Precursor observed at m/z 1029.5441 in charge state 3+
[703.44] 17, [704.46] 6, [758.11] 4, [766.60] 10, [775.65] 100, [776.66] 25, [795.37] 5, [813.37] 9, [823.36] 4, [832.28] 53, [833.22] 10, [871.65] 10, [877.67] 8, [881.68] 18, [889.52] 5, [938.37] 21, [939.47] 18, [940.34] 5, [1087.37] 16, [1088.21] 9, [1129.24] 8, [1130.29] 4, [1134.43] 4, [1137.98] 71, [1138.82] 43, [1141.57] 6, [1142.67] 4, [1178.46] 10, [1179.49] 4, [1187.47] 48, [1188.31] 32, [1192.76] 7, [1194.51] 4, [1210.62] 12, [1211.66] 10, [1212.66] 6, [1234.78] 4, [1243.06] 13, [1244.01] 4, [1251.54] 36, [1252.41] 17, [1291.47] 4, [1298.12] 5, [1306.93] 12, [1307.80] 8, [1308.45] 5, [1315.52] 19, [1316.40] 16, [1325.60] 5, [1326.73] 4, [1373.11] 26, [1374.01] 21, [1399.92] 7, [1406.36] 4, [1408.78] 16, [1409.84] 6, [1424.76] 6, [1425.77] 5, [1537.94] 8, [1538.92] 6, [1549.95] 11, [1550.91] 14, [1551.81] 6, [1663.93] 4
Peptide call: AAEADQQVTNLALVIPNKPHSSVPVGSSEK - 99%
Formula: C133H220N38O46 | Calculated mass: 3085.6044 Da | Share of listed intensity explained: 62% | Bond coverage: 15 of 29 | Protein's organism: Bdellovibrio bacteriovorus | Observed mass: 3085.610 Da | Order not fixed by the main ion series: A1-A4, N10-L11, P16-K18, P19-S21, S22-V23, P24-S28, E29-K30
Peak assignments:
703.44 → y(7)
704.46 → y(7) isotope
766.60 → y(15)-H2O++
775.65 → y(15)++
795.37 → b(8)-H2O
813.37 → b(8)
832.28 → y(16)++
881.68 → y(17)++
889.52 → y(9)
938.37 → y(18)++
1087.37 → y(21)++
1137.98 → y(22)++
1141.57 → b(11)
1142.67 → b(11) isotope
1178.46 → y(23)-H2O++
1187.47 → y(23)++
1210.62 → y(12)
1211.66 → y(12) isotope
1251.54 → y(24)++
1315.52 → y(25)++
1325.60 → b(13)
1326.73 → b(13) isotope
1373.11 → y(26)++
1406.36 → b(28)++
1424.76 → b(14)
1425.77 → b(14) isotope
1537.94 → b(15)
1538.92 → b(15) isotope
1549.95 → y(15)
1550.91 → y(15) isotope

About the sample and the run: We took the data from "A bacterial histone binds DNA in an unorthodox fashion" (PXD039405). The sample: organism: Bdellovibrio bacteriovorus; material: cells; extract: sucrose gradient top fraction (soluble cytosolic proteins); method: LTQ Orbitrap Velos, CID, 120 min stepped gradient. The peptides come from proteins digested with trypsin. Which fragmentation method? CID. Expect fragment mass errors of up to 0.5 m/z.